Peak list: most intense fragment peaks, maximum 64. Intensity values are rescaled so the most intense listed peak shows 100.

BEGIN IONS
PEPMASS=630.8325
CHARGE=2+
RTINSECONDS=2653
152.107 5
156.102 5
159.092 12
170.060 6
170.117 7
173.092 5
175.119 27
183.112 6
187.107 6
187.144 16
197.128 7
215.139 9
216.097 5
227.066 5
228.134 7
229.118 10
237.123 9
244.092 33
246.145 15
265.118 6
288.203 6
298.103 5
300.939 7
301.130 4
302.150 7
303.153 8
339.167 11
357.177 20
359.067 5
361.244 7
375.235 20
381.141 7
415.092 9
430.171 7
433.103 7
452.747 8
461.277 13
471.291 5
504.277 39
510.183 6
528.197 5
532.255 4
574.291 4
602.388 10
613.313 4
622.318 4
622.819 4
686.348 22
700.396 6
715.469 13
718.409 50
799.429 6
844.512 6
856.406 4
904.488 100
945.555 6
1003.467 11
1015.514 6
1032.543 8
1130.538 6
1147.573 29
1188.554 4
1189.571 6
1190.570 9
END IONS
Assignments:
y6	904.488
y5	718.409
y4	504.277
internal DQ	244.092
y8	1147.573
y1	175.119
y3	375.235
b3	357.177
imm(W)	159.092
b3-H2O	339.167
b2	229.118
y6++	452.747
y7	1032.543
internal DQW	430.171
y7-NH3	1015.514
y5-H2O	700.396
y2	288.203
y8-NH3	1130.538
internal DQ-CO	216.097
precursor-NH3++ iso1	622.819
y8++	574.291
precursor-NH3++	622.318
Sequences that fit:
- LDQWK(hib)ESLR, 0.90
Modified residues: hydroxyisobutyrylation on K5
Explained intensity: 57%
Cleavages seen: 8 of 8
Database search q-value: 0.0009
Neutral mass: 1259.650 Da
Order not fixed by the main ion series: none

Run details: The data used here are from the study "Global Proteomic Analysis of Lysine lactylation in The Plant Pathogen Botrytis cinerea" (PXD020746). Mycelia grown in YEPD, lysed in urea buffer, TCA/acetone precipitated, trypsin digested, high-pH reverse-phase fractionated, anti-lactyllysine immunoaffinity enriched; nanoLC C18 reversed-phase, Q Exactive Orbitrap data-dependent MS/MS. Sample conditions: organism: Botrytis cinerea; strain: B05.10; material: mycelium; genotype: wild type; medium: YEPD; extract: anti-lactyllysine enriched tryptic peptides. Cleavage enzyme: trypsin. Recorded with HCD fragmentation (instrument: Q Exactive HF).